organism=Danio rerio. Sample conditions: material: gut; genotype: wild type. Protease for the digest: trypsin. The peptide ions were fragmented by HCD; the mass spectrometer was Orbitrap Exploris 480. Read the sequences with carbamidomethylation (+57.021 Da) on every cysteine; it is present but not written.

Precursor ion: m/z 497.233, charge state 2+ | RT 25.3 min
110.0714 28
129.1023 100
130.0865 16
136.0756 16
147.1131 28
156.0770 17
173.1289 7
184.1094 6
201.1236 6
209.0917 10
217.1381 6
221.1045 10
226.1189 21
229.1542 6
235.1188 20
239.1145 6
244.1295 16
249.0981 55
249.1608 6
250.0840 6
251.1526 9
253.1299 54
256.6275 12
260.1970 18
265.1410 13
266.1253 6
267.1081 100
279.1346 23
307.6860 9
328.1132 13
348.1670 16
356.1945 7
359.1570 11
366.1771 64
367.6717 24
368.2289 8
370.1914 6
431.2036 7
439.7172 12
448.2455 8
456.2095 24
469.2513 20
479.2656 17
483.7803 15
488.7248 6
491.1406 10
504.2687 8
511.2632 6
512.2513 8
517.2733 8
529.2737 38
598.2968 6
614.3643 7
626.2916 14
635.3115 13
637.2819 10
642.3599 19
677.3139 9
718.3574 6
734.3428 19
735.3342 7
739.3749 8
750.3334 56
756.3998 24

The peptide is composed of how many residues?
Residue count: 8.

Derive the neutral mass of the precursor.
With 1.00728 as the proton mass, (m/z − 1.00728) × 2 = 992.451 Da.

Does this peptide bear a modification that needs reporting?
The answer is no.

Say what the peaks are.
[(147.1131, "y1 +K"), (260.1970, "y2 +L"), (504.2687, "y4 +DE"), (635.3115, "y5 +M"), (750.3334, "y6 +D"), (439.7172, "y7^2 +K"), (244.1295, "b2 +DK"), (359.1570, "b3 +D"), (129.1023, "y1-H2O"), (130.0865, "y1-NH3"), (431.2036, "y7-NH3^2"), (226.1189, "b2-H2O"), (488.7248, "precursor-NH3^2")]

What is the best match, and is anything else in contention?
DKDMDELK, 0.99